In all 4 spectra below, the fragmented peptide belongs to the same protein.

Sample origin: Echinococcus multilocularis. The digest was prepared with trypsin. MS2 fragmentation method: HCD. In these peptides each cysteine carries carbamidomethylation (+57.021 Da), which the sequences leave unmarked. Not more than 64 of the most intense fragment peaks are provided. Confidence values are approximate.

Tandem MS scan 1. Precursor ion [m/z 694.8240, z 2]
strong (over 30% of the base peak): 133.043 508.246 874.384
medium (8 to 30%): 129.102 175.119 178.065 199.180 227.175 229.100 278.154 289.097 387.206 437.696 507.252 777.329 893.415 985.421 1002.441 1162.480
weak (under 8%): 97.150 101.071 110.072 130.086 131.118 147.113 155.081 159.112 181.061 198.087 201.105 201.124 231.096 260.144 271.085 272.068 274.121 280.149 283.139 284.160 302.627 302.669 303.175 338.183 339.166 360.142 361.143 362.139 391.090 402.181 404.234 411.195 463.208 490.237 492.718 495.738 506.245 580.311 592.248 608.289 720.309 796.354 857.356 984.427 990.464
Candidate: LLCQPGQECQR, almost certain, 99%
Interpreted peaks:
175.119 → y1
303.175 → y2
463.208 → y3
592.248 → y4
720.309 → y5
777.329 → y6
874.384 → y7
437.696 → y7 2+
1002.441 → y8
1162.480 → y9
227.175 → b2
387.206 → b3
857.356 → y7-NH3
984.427 → y8-H2O
985.421 → y8-NH3
492.718 → y8-H2O 2+
199.180 → a2
155.081 → int. PG
274.121 → int. LC
283.139 → int. QPG
289.097 → int. CQ
402.181 → int. LCQ
411.195 → int. QPGQ
101.071 → Imm-Q
133.043 → Imm-C(cam)

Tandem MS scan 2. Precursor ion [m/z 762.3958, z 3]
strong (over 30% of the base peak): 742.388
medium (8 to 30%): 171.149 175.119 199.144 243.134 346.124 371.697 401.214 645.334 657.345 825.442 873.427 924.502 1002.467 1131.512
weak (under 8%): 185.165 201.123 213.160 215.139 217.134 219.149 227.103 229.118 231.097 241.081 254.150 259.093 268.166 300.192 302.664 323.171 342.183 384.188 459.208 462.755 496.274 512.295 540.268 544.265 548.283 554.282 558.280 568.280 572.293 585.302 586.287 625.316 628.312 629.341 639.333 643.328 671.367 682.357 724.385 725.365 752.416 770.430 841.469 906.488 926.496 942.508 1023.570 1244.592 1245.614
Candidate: VVTEDILATVLEEMPPFPER, almost certain, 99%
Interpreted peaks:
175.119 → y1
401.214 → y3
548.283 → y4
645.334 → y5
323.171 → y5 2+
742.388 → y6
371.697 → y6 2+
873.427 → y7
1002.467 → y8
1131.512 → y9
1244.592 → y10
199.144 → b2
300.192 → b3
544.265 → b5
657.345 → b6
770.430 → b7
841.469 → b8
942.508 → b9
384.188 → y3-NH3
628.312 → y5-NH3
725.365 → y6-NH3
639.333 → b6-H2O
752.416 → b7-H2O
924.502 → b9-H2O
1023.570 → b10-H2O
171.149 → a2
185.165 → int. VL-CO
201.123 → int. VT
213.160 → int. VL
215.139 → int. LE-CO
227.103 → int. PE
229.118 → int. DI
231.097 → int. TE
241.081 → int. EE-H2O
243.134 → int. LE
259.093 → int. EE
342.183 → int. PPF
346.124 → int. TED
459.208 → int. TEDI
568.280 → int. PPFPE

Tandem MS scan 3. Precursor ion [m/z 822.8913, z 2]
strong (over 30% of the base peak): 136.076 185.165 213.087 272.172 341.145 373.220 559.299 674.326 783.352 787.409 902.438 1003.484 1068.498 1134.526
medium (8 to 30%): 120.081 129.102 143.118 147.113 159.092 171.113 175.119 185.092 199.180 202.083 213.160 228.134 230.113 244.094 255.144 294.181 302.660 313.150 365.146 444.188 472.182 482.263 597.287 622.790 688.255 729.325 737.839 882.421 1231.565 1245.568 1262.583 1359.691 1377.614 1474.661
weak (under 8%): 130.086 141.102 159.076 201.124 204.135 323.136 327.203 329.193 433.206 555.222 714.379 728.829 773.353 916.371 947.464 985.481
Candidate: VAPDQMTDLDWTPR, almost certain, 99%
Interpreted peaks:
175.119 → y1
272.172 → y2
373.220 → y3
559.299 → y4
674.326 → y5
787.409 → y6
902.438 → y7
1003.484 → y8
1134.526 → y9
1262.583 → y10
1377.614 → y11
1474.661 → y12
737.839 → y12 2+
773.353 → y13 2+
171.113 → b2
255.144 → y2-NH3
985.481 → y8-H2O
1245.568 → y10-NH3
622.790 → y10-H2O 2+
728.829 → y12-H2O 2+
729.325 → y12-NH3 2+
143.118 → a2
185.092 → int. PD-CO
213.087 → int. PD
244.094 → int. DQ
341.145 → int. PDQ
159.092 → Imm-W

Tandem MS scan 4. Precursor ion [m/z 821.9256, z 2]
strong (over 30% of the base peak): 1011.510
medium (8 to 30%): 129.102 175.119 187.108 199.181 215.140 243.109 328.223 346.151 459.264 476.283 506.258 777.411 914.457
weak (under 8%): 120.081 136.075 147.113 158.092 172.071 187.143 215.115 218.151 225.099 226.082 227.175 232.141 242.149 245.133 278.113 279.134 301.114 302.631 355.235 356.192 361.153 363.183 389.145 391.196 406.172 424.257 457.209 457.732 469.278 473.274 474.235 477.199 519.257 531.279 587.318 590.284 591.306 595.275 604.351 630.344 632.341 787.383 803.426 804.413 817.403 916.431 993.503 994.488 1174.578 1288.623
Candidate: LLQNYPPPEDTTVR, almost certain, 99%
Interpreted peaks:
175.119 → y1
476.283 → y4
591.306 → y5
817.403 → y7
914.457 → y8
457.732 → y8 2+
1011.510 → y9
506.258 → y9 2+
1174.578 → y10
1288.623 → y11
227.175 → b2
355.235 → b3
469.278 → b4
632.341 → b5
158.092 → y1-NH3
993.503 → y9-H2O
994.488 → y9-NH3
199.181 → a2
215.115 → int. QN-CO
242.149 → int. LQ
243.109 → int. QN
278.113 → int. NY
356.192 → int. LQN
406.172 → int. QNY
519.257 → int. LQNY
136.075 → Imm-Y

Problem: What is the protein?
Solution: AP-2 complex subunit alpha (EmuJ_001050200, A0A068YKU8).

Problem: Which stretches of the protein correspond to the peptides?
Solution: VAPDQMTDLDWTPR (177-190), LLQNYPPPEDTTVR (263-276), VVTEDILATVLEEMPPFPER (588-607), LLCQPGQECQR (868-878).

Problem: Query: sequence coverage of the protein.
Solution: The peptides include 59 of the 961 residues of the protein (6%).